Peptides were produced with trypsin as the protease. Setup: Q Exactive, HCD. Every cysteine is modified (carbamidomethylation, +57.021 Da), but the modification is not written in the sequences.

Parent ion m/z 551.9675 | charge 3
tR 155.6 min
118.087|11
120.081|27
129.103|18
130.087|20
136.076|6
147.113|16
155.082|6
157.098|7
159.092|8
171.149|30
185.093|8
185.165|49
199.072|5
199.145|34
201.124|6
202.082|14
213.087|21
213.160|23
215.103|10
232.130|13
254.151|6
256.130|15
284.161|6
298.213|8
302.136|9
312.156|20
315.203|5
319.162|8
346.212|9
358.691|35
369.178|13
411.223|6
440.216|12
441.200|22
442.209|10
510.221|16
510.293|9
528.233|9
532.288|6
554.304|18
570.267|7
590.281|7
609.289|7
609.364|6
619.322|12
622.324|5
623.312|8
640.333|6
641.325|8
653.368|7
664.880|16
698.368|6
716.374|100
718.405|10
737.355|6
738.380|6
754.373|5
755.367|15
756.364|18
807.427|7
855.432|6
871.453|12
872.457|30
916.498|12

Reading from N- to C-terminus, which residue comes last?
Lysine (K).

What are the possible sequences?
VVVPDVESLPSWAQK
Estimated probability: 99%

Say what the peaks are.
129.103 y1-H2O, 130.087 y1-NH3, 147.113 y1, 159.092 immonium W, 171.149 a2, 199.145 b2, 298.213 b3, 312.156 internal-VPD, 346.212 y3, 358.691 y6^2, 411.223 internal-VVPD, 441.200 internal-PDVE, 442.209 internal-PSWA, 510.293 b5, 528.233 internal-PDVES, 532.288 y4, 570.267 internal-PSWAQ, 609.364 b6, 619.322 y5, 698.368 y6-H2O, 716.374 y6, 807.427 b8-H2O, 916.498 y8

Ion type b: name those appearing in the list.
b2, b3, b5 and b6.

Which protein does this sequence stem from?
Long-chain-fatty-acid--CoA ligase 1 (Acsl1, P41216), residues 601 to 615.

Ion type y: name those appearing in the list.
y1, y3, y4, y5, y6 and y8.

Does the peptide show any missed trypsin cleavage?
Zero missed sites.